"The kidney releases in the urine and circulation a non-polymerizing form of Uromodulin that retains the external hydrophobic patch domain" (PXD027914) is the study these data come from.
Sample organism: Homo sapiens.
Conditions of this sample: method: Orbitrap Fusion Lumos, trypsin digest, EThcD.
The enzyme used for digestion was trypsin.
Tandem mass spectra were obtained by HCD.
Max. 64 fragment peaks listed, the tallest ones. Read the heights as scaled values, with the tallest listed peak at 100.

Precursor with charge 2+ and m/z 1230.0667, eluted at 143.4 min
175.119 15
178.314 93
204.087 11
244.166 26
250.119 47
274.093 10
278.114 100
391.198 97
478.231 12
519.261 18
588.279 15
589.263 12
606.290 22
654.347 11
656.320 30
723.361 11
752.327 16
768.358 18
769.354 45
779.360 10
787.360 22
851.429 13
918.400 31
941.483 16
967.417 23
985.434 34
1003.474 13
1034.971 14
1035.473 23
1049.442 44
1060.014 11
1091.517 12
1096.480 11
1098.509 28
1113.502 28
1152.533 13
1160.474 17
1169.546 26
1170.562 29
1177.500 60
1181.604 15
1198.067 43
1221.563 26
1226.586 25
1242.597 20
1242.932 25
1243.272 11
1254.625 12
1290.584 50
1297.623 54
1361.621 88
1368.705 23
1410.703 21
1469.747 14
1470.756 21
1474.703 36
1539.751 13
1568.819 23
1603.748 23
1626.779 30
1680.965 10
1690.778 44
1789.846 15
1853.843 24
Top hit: NYISQYSEIAIQMMMHM(ox)QPK
Certainty: 0.99
Theoretical neutral mass: 2458.1153 Da | Precursor mass error: +1.4 ppm | Intensity explained: 75% | From protein: Prosaposin (PSAP, P07602) | Organism: Homo sapiens
Peak assignments:
ion	m/z
y2	244.166
y4	519.261
y5	656.320
y6	787.360
y7	918.400
y8	1049.442
y9	1177.500
y10	1290.584
y11	1361.621
y12	1474.703
y13	1603.748
y14	1690.778
y15	1853.843
y17^2	1034.971
y18^2	1091.517
b2	278.114
b3	391.198
b4	478.231
b5	606.290
b6	769.354
b8	985.434
b9	1098.509
b10	1169.546
b12	1410.703
y6-64	723.361
y9-64	1113.502
y9-17	1160.474
y10-64	1226.586
y11-64	1297.623
y13-64	1539.751
y14-64	1626.779
y15-64	1789.846
b5-18	588.279
b5-17	589.263
b6-17	752.327
b8-18	967.417
b10-17	1152.533
a2	250.119
prec-64^2	1198.067
prec-17^2	1221.563
y17^2 isotope	1035.473